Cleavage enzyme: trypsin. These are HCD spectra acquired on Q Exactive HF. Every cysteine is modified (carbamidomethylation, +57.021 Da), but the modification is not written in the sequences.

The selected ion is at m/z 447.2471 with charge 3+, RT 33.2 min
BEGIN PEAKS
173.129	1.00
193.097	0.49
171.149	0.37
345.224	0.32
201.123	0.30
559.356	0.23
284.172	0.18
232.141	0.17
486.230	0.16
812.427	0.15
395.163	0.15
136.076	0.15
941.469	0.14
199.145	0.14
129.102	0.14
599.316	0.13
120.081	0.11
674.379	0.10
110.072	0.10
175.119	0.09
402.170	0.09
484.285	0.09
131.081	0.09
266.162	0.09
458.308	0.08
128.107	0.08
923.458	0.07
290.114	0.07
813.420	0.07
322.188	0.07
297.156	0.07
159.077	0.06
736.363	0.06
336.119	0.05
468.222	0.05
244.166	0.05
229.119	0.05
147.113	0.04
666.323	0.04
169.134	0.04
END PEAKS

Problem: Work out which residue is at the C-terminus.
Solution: K, lysine.

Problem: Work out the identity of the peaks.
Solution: 147.113 y1 +K, 284.172 y2 +H, 486.230 y4 +SD, 599.316 y5 +I, 812.427 y8 +GGV, 941.469 y9 +E, 201.123 b2 +SI, 129.102 y1-H2O, 266.162 y2-H2O, 468.222 y4-H2O, 923.458 y9-H2O, 173.129 a2, 110.072 immonium H

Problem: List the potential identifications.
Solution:
1. SIVVEGGVISDHK | 0.99

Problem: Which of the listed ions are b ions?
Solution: b2.

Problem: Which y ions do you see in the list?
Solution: y1, y2, y4, y5, y8 and y9.

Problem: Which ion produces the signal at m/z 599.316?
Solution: For m/z 599.316, the assignment is y5: the last 5 residues (ISDHK), charge 1+.

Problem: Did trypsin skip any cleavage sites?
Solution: No site was missed.